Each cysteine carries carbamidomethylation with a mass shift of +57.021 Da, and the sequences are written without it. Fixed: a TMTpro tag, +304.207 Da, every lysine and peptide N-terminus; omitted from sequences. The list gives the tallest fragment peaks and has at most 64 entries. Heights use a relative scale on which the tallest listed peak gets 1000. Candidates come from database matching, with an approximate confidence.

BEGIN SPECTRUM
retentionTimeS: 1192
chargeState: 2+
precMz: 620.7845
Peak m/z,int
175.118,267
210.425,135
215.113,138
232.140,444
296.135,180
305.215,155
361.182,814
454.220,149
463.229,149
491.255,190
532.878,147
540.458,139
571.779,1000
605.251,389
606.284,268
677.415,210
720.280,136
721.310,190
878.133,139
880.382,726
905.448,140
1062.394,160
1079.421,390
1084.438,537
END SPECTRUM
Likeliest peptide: TDDEDEGR, 99%
Theoretical neutral mass: 1239.5540 Da; Intensity explained: 43%; Residues whose order the peaks leave open: T1-D2, E4-D5
Ion assignments: y1 at 175.118, y2-17 at 215.113, y2 at 232.140, whole tag at 305.215, y3 at 361.182, y5 at 605.251, y6 at 720.280, b5 at 880.382

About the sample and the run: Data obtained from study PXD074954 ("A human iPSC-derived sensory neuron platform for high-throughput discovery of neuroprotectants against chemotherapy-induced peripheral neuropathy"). Source organism: Homo sapiens. Sample details: run type: fraction series; extract: Fe-NTA phosphopeptide enrichment; fraction: 17. Protein cleavage by trypsin. Tandem mass spectra were obtained on Orbitrap Ascend by means of HCD fragmentation.